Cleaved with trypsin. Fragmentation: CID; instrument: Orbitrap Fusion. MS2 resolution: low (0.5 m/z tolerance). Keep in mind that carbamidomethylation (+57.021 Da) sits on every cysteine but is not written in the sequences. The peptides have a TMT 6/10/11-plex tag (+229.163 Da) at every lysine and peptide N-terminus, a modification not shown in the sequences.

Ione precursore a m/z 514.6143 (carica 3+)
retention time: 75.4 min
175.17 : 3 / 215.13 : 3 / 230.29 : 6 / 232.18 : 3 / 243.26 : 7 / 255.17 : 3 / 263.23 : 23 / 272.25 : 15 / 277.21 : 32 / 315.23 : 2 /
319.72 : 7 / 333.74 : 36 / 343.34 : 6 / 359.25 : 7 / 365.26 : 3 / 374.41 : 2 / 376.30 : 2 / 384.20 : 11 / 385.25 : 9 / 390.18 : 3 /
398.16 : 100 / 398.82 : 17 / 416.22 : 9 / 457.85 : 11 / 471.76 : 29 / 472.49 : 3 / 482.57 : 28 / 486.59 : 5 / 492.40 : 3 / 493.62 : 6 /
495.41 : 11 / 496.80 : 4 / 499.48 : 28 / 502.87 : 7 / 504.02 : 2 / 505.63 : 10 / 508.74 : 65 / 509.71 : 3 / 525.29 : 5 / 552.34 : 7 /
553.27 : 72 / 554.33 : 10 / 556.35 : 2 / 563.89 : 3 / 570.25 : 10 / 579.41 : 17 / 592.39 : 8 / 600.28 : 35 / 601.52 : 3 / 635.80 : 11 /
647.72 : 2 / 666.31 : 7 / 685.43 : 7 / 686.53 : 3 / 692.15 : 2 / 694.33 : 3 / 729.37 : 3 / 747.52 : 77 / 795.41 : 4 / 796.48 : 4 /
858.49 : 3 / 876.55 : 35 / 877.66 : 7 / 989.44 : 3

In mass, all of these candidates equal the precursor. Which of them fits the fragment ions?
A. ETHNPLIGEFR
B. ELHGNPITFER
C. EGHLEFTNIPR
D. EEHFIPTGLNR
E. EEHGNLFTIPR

Answer C: EGHLEFTNIPR. Matched b and y ions by option: 5 for A, 10 for B, 23 for C, 5 for D and 11 for E.

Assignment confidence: very strong, 99%
Peak identities:
175.17	y1
272.25	y2
499.48	y4
600.28	y5
747.52	y6
374.41	y6(2+)
876.55	y7
989.44	y8
495.41	y8(2+)
563.89	y9(2+)
592.39	y10(2+)
359.25	b1
416.22	b2
553.27	b3
277.21	b3(2+)
666.31	b4
333.74	b4(2+)
795.41	b5
398.16	b5(2+)
471.76	b6(2+)
579.41	b8(2+)
635.80	b9(2+)
255.17	y2-17
570.25	b8-18(2+)
525.29	a3
508.74	precursor-18(3+)
554.33	b3+i
877.66	y7+i